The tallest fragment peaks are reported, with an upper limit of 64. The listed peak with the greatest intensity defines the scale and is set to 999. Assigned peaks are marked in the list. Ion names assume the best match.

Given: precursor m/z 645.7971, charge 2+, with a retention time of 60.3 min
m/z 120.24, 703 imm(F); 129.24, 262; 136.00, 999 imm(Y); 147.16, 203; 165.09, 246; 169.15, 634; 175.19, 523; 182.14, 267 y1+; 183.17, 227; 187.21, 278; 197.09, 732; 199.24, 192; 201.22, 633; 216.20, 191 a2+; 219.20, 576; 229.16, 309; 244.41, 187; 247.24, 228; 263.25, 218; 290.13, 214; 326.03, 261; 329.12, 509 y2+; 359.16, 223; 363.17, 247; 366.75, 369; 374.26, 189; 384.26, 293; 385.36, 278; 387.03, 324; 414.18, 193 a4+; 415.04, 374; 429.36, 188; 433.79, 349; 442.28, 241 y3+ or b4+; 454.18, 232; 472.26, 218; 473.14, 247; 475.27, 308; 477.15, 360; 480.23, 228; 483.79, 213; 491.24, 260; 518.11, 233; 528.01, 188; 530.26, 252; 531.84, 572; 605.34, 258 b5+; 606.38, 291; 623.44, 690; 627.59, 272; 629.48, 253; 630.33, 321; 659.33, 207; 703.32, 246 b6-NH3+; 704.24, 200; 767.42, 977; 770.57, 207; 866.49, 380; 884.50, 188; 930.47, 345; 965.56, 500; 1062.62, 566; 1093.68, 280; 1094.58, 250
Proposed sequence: DKPTYDEIFY, probability 55%; else AEQLQDAEEEK isolated at M+1, probability 10%
Different peptides fit this precursor.

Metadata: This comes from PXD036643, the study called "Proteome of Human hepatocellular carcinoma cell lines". In terms of species, the sample is from Homo sapiens. Protease: trypsin. Peptides were fragmented with HCD and the spectra were recorded on Q Exactive HF. Fragment m/z values are accurate only to about 0.5.